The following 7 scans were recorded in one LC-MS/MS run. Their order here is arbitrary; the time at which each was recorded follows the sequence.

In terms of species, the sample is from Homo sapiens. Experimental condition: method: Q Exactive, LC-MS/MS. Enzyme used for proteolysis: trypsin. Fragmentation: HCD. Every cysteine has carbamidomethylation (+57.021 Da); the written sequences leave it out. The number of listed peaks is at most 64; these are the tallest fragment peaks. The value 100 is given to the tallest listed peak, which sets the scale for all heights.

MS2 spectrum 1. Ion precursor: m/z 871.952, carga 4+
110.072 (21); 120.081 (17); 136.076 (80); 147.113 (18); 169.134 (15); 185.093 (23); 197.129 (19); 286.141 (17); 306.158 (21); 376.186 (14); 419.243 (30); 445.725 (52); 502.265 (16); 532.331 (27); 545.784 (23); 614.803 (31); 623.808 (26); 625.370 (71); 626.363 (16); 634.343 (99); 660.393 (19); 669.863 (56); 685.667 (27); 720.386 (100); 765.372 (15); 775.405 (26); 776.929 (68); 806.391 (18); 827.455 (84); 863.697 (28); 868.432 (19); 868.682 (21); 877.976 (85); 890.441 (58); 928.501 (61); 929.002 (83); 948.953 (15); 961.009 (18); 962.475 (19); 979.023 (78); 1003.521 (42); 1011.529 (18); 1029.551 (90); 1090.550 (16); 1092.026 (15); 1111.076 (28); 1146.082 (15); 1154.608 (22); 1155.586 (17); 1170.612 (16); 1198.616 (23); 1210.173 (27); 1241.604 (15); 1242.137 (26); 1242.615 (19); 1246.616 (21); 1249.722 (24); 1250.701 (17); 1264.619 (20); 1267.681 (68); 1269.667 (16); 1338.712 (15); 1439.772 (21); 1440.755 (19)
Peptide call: PAHLLQDDISSSYTTTTTITAPPSRVLQNGGDK
Estimated confidence: confident, 99%
Peak assignments: y_14++ = 720.386 | y_12++ = 634.343 | y_20++ = 1029.551 | y_17++ = 877.976 | y_16++ = 827.455 | y_18++ isotope = 929.002 | Imm-Y = 136.076 | y_19++ = 979.023 | y_15++ = 776.929 | y_12 = 1267.681 | y_18++ = 928.501 | b_8 = 890.441 | y_13++ = 669.863 | b_8++ = 445.725 | b_9 = 1003.521 | b_4 = 419.243 | y_21++ = 1111.076 | b_5 = 532.331 | b_12-H2O++ = 623.808 | b_7 = 775.405 | b_10++ = 545.784 | int PS = 185.093 | y_22++ = 1154.608 | b_3 = 306.158 | y_14 = 1439.772 | b_12-H2O = 1246.616 | Imm-H = 110.072 | b_12 = 1264.619 | b_6 = 660.393 | y_1 = 147.113 | b_15-H2O++ = 806.391 | b_10 = 1090.550 | b_9++ = 502.265 | y_11 = 1170.612 | y_13 = 1338.712 | y_22-NH3++ = 1146.082 | y_4 = 376.186
Elution time: 144.7 minutes

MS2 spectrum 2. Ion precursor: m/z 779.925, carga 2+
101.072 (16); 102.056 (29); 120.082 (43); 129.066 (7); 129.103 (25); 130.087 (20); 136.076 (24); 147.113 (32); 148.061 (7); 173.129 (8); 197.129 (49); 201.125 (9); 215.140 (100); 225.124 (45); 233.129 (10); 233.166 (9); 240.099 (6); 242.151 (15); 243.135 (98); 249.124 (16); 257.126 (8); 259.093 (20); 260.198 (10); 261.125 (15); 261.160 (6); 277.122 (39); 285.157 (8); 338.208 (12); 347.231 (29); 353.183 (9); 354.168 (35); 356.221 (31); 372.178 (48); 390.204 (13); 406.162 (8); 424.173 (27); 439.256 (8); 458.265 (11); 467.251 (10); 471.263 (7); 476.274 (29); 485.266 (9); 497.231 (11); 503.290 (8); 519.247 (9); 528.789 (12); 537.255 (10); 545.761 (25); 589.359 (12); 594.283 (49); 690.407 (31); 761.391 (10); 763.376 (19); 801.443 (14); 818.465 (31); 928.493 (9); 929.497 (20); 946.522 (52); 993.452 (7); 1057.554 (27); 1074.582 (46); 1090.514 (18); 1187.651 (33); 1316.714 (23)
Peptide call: EIELQQQTIESLK
Estimated confidence: confident, 99%
Peak assignments: a_2 = 215.140 | b_2 = 243.135 | y_8 = 946.522 | b_3 = 372.178 | y_9 = 1074.582 | b_2-H2O = 225.124 | b_3-H2O = 354.168 | y_1 = 147.113 | y_6 = 690.407 | int IEL = 356.221 | y_7 = 818.465 | y_3 = 347.231 | y_4 = 476.274 | a_1 = 102.056 | y_9-NH3 = 1057.554 | y_1-H2O = 129.103 | y_11 = 1316.714 | y_8-NH3 = 929.497 | y_1-NH3 = 130.087 | Imm-Q = 101.072 | int LQ = 242.151 | y_7-NH3 = 801.443 | y_5 = 589.359 | int IEL-H2O = 338.208 | y_9-H2O++ = 528.789 | y_4-H2O = 458.265 | y_2 = 260.198 | b_4-H2O = 467.251 | b_4 = 485.266 | int SL = 201.125 | int QQ = 257.126 | int SL-CO = 173.129
Elution time: 120.8 minutes

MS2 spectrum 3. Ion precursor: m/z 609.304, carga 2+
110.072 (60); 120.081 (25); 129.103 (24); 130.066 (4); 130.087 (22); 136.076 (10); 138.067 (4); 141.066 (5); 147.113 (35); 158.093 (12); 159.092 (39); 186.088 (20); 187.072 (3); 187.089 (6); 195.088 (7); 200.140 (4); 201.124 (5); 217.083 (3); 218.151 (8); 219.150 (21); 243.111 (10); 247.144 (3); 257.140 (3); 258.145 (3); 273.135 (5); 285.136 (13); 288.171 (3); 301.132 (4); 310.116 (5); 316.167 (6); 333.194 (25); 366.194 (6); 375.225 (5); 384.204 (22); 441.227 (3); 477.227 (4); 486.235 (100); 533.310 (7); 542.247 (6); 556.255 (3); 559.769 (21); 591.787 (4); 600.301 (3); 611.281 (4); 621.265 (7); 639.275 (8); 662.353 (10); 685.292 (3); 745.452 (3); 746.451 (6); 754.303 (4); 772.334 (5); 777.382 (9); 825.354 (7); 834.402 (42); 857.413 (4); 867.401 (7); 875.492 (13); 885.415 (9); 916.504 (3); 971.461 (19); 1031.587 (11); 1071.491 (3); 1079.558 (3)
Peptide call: VFHGN[+0.9840]ESLWK
Estimated confidence: confident, 99%
Peak assignments: y_8++ = 486.235 | Imm-H = 110.072 | y_7 = 834.402 | Imm-W = 159.092 | y_1 = 147.113 | Imm-F = 120.081 | y_2 = 333.194 | y_1-H2O = 129.103 | b_3 = 384.204 | y_1-NH3 = 130.087 | y_9++ = 559.769 | a_2 = 219.150 | y_8 = 971.461 | int FH = 285.136 | y_5 = 662.353 | b_8 = 885.415 | y_6 = 777.382 | y_4 = 533.310 | b_8-H2O = 867.401 | int HG = 195.088 | b_3-H2O = 366.194 | y_2-NH3 = 316.167 | int SL = 201.124 | int HGN[+0.9840] = 310.116 | b_7 = 772.334 | a_8 = 857.413 | y_8-H2O++ = 477.227 | int FH-CO = 257.140 | b_2 = 247.144 | b_6 = 685.292 | p-H2O++ = 600.301 | b_4 = 441.227 | b_5 = 556.255 | b_9 = 1071.491 | int ES = 217.083
Elution time: 87.6 minutes

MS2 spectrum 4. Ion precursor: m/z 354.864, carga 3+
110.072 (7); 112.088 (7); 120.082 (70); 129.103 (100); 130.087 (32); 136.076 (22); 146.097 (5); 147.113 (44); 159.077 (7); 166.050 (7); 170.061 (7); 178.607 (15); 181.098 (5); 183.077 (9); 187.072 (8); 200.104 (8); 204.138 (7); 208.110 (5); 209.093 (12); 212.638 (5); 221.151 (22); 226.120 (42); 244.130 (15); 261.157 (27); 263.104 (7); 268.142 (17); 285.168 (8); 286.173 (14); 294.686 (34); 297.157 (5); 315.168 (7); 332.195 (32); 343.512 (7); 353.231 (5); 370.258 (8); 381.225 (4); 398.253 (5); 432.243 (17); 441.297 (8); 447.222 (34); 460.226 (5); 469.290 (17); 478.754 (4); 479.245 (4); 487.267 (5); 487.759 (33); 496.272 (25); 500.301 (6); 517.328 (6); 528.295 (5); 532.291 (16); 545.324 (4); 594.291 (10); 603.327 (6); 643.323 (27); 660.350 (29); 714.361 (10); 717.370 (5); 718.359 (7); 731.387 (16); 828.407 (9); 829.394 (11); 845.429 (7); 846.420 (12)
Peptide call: AQRLFDANK
Estimated confidence: confident, 99%
Peak assignments: y_1-H2O = 129.103 | Imm-F = 120.082 | y_1 = 147.113 | y_4 = 447.222 | y_8-NH3++ = 487.759 | y_1-NH3 = 130.087 | y_3 = 332.195 | y_2 = 261.157 | y_8++ = 496.272 | b_4 = 469.290 | y_7++ = 432.243 | int RLFD = 532.291 | b_6 = 731.387 | y_2-NH3 = 244.130 | b_3++ = 178.607 | b_6-NH3 = 714.361 | y_5 = 594.291 | b_2-NH3 = 183.077 | b_2 = 200.104 | int DA = 187.072 | a_4 = 441.297 | int QR = 285.168 | int DA-CO = 159.077 | Imm-R-NH3 = 112.088 | int FD = 263.104 | y_3-NH3 = 315.168 | int QRL = 398.253 | y_8-H2O++ = 487.267 | int QRLF = 545.324
Elution time: 36.7 minutes

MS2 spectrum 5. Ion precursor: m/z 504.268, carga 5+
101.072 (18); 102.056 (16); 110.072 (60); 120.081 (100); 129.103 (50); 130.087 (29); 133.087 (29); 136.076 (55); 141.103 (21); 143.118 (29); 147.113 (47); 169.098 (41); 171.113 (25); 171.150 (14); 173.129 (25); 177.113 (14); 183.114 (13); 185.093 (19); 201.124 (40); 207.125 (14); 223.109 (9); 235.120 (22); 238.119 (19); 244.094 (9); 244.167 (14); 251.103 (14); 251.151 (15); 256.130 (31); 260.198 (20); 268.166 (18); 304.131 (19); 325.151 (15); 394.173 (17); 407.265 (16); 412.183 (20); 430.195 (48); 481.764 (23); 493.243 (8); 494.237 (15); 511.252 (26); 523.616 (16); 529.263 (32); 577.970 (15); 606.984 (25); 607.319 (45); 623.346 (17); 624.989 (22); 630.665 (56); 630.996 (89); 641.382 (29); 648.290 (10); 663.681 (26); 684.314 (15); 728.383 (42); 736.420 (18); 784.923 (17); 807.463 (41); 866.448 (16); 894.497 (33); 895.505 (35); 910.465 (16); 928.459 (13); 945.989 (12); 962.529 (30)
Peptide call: SSSPAVVASYLHEVQPHSPHFLK
Estimated confidence: confident, 99%
Peak assignments: Imm-F = 120.081 | y_16+++ isotope = 630.996 | Imm-H = 110.072 | y_16+++ = 630.665 | Imm-Y = 136.076 | y_1-H2O = 129.103 | b_5 = 430.195 | y_1 = 147.113 | y_15+++ isotope = 607.319 | y_12++ = 728.383 | int PA = 169.098 | b_6 = 529.263 | int SPA = 256.130 | y_8 = 962.529 | int AV-CO = 143.118 | y_1-NH3 = 130.087 | y_5 = 641.382 | b_6-H2O = 511.252 | y_17+++ = 663.681 | int AV = 171.113 | y_15+++ = 606.984 | y_8++ = 481.764 | int PH = 235.120 | int PA-CO = 141.103 | b_5-H2O = 412.183 | y_2 = 260.198 | int SPA-H2O = 238.119 | int SP = 185.093 | Imm-Q = 101.072 | int PAV = 268.166 | y_13++ = 784.923 | Imm-E = 102.056 | y_14++ = 866.448 | y_13+++ = 523.616 | y_3 = 407.265 | int HEVQ = 494.237 | int LH = 251.151 | y_14+++ = 577.970 | int PH-CO = 207.125 | int SY = 251.103 | int SY-CO = 223.109 | b_3-H2O = 244.094
Elution time: 147.6 minutes

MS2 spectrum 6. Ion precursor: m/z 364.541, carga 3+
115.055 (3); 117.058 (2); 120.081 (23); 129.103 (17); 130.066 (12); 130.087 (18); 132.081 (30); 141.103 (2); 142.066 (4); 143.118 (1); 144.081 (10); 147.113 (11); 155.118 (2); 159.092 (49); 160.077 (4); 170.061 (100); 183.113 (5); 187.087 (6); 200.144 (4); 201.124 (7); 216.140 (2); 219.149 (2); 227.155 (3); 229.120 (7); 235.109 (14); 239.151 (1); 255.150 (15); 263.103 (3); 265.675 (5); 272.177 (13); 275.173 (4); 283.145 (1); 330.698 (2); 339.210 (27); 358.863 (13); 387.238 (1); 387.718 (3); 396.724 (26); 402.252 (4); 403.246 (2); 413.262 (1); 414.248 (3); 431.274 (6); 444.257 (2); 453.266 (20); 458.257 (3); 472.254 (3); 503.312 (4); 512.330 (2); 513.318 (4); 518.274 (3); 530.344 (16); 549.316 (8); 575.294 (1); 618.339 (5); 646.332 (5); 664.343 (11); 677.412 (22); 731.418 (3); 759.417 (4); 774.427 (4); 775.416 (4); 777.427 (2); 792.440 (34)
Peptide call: WIDFVRGAK
Estimated confidence: confident, 99%
Peak assignments: Imm-W = 159.092 | y_7 = 792.440 | y_6++ = 339.210 | y_7++ = 396.724 | Imm-F = 120.081 | y_6 = 677.412 | y_8++ = 453.266 | y_1-NH3 = 130.087 | y_1-H2O = 129.103 | y_5 = 530.344 | int DF-CO = 235.109 | p-NH3+++ = 358.863 | a_2 = 272.177 | y_1 = 147.113 | int ID = 229.120 | y_2-NH3 = 201.124 | y_4 = 431.274 | y_5++ = 265.675 | y_5-NH3 = 513.318 | y_7-NH3 = 775.416 | y_7-H2O = 774.427 | y_3 = 275.173 | y_4-NH3 = 414.248 | int DF = 263.103 | int DFVR = 518.274 | y_7-H2O++ = 387.718 | y_4++ = 216.140 | y_6-NH3++ = 330.698 | int FVR = 403.246 | y_8-H2O++ = 444.257 | y_4-H2O = 413.262
Elution time: 100.4 minutes

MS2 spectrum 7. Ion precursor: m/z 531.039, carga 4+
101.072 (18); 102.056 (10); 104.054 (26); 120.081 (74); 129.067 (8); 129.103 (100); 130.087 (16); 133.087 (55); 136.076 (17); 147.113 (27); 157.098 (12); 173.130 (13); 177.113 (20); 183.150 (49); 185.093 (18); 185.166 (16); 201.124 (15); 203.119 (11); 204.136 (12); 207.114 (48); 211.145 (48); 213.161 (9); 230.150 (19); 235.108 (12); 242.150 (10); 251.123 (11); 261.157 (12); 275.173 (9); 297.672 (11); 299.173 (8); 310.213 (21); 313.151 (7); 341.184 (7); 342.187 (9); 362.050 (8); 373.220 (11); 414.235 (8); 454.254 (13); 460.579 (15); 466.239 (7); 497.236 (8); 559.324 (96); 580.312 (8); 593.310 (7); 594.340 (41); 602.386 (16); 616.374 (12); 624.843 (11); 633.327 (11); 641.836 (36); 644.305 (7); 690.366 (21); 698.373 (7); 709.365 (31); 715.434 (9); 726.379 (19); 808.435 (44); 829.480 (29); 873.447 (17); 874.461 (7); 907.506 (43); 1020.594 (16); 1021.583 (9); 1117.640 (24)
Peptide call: TKPSPSQFMPLVVDYRQK
Estimated confidence: confident, 99%
Peak assignments: y_1-H2O = 129.103 | y_9++ = 559.324 | Imm-F = 120.081 | int PL-CO = 183.150 | int PL = 211.145 | y_6 = 808.435 | y_7 = 907.506 | y_4 = 594.340 | y_5 = 709.365 | y_1 = 147.113 | Imm-M = 104.054 | y_9 = 1117.640 | int PLV = 310.213 | b_7 = 726.379 | b_2 = 230.150 | int PS = 185.093 | Imm-Q = 101.072 | Imm-Y = 136.076 | b_8 = 873.447 | y_1-NH3 = 130.087 | y_8 = 1020.594 | int LV-CO = 185.166 | y_7++ = 454.254 | int PS-CO = 157.098 | y_10++ = 624.843 | y_4++ = 297.672 | y_9+++ = 373.220 | int LV = 213.161 | y_2 = 275.173 | int MPL = 342.187 | b_4 = 414.235 | b_6-H2O = 580.312 | int PSPSQ = 497.236 | int PSQ = 313.151 | int PSPSQF = 644.305 | y_11++ = 698.373
Elution time: 131.9 minutes